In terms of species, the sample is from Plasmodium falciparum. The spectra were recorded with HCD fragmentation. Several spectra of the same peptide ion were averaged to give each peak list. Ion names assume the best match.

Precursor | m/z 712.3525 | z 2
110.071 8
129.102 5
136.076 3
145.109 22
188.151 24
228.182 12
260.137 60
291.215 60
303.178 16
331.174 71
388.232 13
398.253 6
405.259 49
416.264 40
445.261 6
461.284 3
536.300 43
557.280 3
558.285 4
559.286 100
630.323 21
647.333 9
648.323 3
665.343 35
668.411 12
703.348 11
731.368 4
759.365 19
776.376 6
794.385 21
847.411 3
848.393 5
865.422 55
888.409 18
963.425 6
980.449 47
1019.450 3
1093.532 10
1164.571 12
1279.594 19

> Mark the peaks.
- 291.215: y1
- 405.259: y2
- 536.300: y3
- 665.343: y4
- 794.385: y5
- 865.422: y6
- 980.449: y7
- 1093.532: y8
- 1164.571: y9
- 260.137: b1
- 331.174: b2
- 559.286: b4
- 630.323: b5
- 759.365: b6
- 888.409: b7
- 1019.450: b8
- 388.232: y2-NH3
- 647.333: y4-H2O
- 776.376: y5-H2O
- 847.411: y6-H2O
- 848.393: y6-NH3
- 963.425: y7-NH3
- 303.178: a2
- 416.264: a3
- 731.368: a6
- 703.348: parent-H2O++
- 145.109: tag ion

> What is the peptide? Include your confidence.
(itraq4)-DAIDAEEMNK(itraq4)
Confidence: near certain, 99%
Not ruled out: n/a

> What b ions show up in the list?
b1, b2, b4, b5, b6, b7 and b8.

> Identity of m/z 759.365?
The peak at m/z 759.365 comes from b6, that is, the first 6 residues (DAIDAE), charge 1+.